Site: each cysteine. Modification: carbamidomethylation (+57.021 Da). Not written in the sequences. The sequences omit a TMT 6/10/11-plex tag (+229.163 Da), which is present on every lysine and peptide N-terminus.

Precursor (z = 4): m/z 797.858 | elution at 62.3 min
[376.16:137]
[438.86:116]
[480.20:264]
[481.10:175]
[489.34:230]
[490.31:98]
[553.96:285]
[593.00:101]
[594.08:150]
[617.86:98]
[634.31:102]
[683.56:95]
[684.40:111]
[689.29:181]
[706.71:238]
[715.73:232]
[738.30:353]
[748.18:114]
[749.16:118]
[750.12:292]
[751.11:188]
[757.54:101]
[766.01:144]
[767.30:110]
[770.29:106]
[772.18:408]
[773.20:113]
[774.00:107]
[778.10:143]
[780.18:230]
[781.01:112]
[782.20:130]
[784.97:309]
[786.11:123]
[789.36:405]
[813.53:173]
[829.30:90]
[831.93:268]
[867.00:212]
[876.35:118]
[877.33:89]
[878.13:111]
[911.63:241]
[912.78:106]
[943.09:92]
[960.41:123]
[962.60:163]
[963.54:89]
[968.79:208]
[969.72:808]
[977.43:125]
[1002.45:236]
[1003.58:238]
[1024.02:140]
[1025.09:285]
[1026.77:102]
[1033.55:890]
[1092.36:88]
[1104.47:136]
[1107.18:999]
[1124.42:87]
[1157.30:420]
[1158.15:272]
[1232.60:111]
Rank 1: EM[Oxidation]QNQTFQDCYSGGFLSHWDHLSR
ID confidence: fairly confident, 90%
Mods: oxidation on M2 | Calculated mass: 3187.4079 Da | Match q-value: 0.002 | Precursor neutral mass: 3187.403 Da
Labelled peaks: [(634.31, "b3"), (706.71, "y12²⁺"), (738.30, "y18³⁺"), (748.18, "b4"), (750.12, "y13²⁺"), (813.53, "y6"), (876.35, "b5"), (911.63, "y15²⁺"), (977.43, "b6"), (1124.42, "b7"), (1157.30, "y19²⁺")]

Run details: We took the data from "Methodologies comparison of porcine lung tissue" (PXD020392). Taxonomy: Sus scrofa domesticus. The sample: material: lung tissue; tmt mix: control and hydrogen sulfide inhalation lung samples; fraction: fraction 4. Protein digestion was performed with trypsin. Peptides were fragmented with CID and the spectra were recorded on Orbitrap Fusion Lumos. Fragment m/z values are accurate only to about 0.5.